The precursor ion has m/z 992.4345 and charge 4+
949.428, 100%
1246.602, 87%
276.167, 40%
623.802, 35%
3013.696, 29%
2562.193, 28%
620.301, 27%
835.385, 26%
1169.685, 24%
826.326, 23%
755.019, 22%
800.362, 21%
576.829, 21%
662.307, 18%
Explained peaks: y2 (276.17); y5 (620.30); y11++ (623.80); y7 (835.39); y8 (949.43); y11 (1246.60)
Potential peptides:
#1 SQNTNMSDSGC(+57.02)RDPVGDSQNVLENDPSINSQTQDTR	60%
Measured neutral mass: 3965.709 Da

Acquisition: Source species: Mus musculus. Conditions of this sample: strain: 4T1; tumor type: breast cancer; extract: membrane-enriched fraction. For digestion, trypsin was used. The fragmentation method was HCD, and the measurements were made on Q Exactive.